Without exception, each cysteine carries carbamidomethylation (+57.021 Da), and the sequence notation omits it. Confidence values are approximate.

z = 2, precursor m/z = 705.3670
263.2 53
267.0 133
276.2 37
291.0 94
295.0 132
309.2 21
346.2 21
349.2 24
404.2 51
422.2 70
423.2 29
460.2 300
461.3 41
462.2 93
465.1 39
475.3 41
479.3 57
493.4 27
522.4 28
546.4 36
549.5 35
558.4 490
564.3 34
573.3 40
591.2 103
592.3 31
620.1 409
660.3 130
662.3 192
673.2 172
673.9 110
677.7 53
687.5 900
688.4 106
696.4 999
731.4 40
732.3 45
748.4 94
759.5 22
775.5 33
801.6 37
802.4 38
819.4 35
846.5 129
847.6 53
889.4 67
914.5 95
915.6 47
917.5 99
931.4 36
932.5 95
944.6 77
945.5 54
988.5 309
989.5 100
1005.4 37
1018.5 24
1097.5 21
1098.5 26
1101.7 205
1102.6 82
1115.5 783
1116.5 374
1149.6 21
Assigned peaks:
ion	m/z
y2	276.2
y4	460.2
y5	573.3
y6	660.3
y7	759.5
y8	846.5
y9	917.5
y10	988.5
y11	1101.7
y12^2	620.1
b2	309.2
b3	422.2
b4	493.4
b5	564.3
y3-NH3	346.2
b2-H2O	291.0
b3-H2O	404.2
b4-H2O	475.3
b7-H2O	732.3
b8-H2O	819.4
b9-H2O	932.5
parent-H2O^2	696.4
y4 iso1	461.3
y8 iso1	847.6
y10 iso1	989.5
y11 iso1	1102.6
Likeliest peptide: (ac)-EHIAASVSIPSEK - 80%
Neutral mass: 1408.719 Da

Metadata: Biological source: Homo sapiens. Sample details: strain: MCF-7; material: cells; extract: immunoprecipitate, in-gel trypsin digest. The protease here was trypsin. Fragment m/z values are accurate only to about 0.5.